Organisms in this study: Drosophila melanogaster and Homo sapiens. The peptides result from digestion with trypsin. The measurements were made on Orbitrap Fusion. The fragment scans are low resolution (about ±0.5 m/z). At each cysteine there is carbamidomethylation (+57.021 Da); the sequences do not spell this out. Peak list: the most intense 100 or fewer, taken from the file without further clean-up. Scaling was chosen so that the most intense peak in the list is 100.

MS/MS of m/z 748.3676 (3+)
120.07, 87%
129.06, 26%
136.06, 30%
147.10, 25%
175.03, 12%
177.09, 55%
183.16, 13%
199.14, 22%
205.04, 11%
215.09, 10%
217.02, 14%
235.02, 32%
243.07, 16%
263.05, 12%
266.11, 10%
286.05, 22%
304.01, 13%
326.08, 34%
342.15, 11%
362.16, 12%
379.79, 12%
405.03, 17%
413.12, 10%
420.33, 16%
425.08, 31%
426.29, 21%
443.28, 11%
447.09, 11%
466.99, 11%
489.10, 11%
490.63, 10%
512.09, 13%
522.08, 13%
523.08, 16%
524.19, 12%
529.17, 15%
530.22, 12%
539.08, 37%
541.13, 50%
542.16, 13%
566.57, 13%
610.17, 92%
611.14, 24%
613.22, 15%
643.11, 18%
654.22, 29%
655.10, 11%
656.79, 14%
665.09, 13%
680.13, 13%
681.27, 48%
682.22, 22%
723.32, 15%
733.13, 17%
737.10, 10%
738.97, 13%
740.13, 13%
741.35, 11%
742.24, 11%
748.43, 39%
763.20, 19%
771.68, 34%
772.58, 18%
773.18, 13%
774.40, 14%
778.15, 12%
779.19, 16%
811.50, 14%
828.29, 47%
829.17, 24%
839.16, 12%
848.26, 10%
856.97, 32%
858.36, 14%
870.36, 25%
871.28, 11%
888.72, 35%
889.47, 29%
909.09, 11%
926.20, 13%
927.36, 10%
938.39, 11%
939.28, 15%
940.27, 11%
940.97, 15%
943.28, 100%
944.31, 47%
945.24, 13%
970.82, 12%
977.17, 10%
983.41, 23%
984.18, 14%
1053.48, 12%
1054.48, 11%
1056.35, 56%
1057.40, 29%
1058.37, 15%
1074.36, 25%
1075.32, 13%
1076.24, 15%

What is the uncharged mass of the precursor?
From (m/z − 1.00728) × 3 we get 2242.081 Da.

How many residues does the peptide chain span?
It has 20 residues.

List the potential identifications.
GFPLDSQISELLDFAANYDK
Probability correct: 99%

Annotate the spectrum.
120.07 imm(F), 136.06 imm(Y), 147.10 y1, 177.09 a2, 205.04 b2, 425.08 y3, 522.08 y4-17, 539.08 y4, 610.17 y5, 611.14 y5 isotope, 681.27 y6, 682.22 y6 isotope, 828.29 y7, 829.17 y7 isotope, 858.36 b8, 943.28 y8, 944.31 y8 isotope, 1056.35 y9, 1057.40 y9 isotope, 1074.36 b10, 1075.32 b10 isotope

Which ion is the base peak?
Ion: y8. m/z: 943.28. Corresponds to the last 8 residues (DFAANYDK), charge 1+.

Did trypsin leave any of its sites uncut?
None present.

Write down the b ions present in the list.
b2, b8 and b10.

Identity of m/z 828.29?
Assignment for m/z 828.29: y7, i.e. the last 7 residues (FAANYDK), charge 1+.